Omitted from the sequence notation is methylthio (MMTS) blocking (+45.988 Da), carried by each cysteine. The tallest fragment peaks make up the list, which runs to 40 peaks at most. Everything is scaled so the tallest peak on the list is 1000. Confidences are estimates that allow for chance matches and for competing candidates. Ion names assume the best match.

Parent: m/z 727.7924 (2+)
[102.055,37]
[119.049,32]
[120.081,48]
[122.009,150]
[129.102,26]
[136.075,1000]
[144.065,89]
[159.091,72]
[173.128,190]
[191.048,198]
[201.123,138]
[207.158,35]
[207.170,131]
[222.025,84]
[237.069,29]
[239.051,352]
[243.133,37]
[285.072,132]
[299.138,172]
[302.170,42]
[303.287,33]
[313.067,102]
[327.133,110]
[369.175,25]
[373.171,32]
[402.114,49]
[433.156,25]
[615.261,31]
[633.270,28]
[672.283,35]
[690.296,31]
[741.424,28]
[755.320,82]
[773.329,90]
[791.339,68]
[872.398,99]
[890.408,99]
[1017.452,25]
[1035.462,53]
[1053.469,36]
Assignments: 239.051 is y2 +CA, 402.114 is y3 +Y, 201.123 is b2 +SL, 302.170 is b3 +T, 633.270 is b6 +SED, 791.339 is b8 +SA, 890.408 is b9 +V, 1053.469 is b10 +Y, 615.261 is b6-H2O, 773.329 is b8-H2O, 872.398 is b9-H2O, 1035.462 is b10-H2O, 173.128 is a2, 285.072 is int(YC-CO), 299.138 is int(YY-CO), 313.067 is int(YC), 327.133 is int(YY), 373.171 is int(DSAV), 433.156 is int(TSED), 102.055 is E immonium, 136.075 is Y immonium
Candidates, best first:
  SLTSEDSAVYYCA, near certain
Modified residues: only the fixed ones | Calculated monoisotopic mass: 1453.5741 Da | Backbone bonds with an ion: 7 of 12 | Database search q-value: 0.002 | Cleavage: one end was not made by the enzyme

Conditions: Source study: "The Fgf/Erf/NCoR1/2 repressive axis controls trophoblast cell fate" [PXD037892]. Taxon: Mus musculus. Recorded for this sample: strain: TSGFP trophoblast stem cell line; material: trophoblast stem cells; genotype: Tbl1x-3xFlag overexpression; treatment: PD0325901; dose: 3 µM; extract: anti-FLAG co-immunoprecipitation of nuclear extract, on-bead digest; method: Q Exactive HF. Cleaved with trypsin. Fragmentation type: HCD.